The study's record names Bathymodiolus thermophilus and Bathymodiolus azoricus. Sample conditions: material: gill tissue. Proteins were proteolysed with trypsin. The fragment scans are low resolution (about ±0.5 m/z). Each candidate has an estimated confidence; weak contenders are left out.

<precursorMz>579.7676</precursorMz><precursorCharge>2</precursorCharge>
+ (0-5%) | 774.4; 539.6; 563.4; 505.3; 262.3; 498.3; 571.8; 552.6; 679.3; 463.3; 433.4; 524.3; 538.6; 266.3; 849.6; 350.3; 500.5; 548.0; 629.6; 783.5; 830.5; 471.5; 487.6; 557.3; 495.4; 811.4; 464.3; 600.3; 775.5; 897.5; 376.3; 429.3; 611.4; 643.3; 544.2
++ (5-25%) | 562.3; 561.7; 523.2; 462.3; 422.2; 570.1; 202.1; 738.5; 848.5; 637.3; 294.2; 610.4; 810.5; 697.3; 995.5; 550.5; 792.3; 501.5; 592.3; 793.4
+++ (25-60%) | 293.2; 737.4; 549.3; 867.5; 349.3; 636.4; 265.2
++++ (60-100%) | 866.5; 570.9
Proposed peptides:
* YEETSSISSR [99%]
Modifications: none | Theoretical neutral mass: 1157.5200 Da | Explained intensity: 81% | Bond coverage: 8 of 9 | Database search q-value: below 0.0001
Assignments: 262.3: y2, 349.3: y3, 462.3: y4, 549.3: y5, 636.4: y6, 737.4: y7, 866.5: y8, 995.5: y9, 498.3: y9++, 293.2: b2, 422.2: b3, 523.2: b4, 610.4: b5, 697.3: b6, 810.5: b7, 897.5: b8, 848.5: y8-H2O, 505.3: b4-H2O, 592.3: b5-H2O, 679.3: b6-H2O, 792.3: b7-H2O, 265.2: a2, 495.4: a4, 570.9: prec-H2O++, 350.3: y3 M+1, 463.3: y4 M+1, 524.3: b4 M+1, 550.5: y5 M+1, 611.4: b5 M+1, 637.3: y6 M+1, 738.5: y7 M+1, 811.4: b7 M+1, 849.6: y8-H2O M+1, 867.5: y8 M+1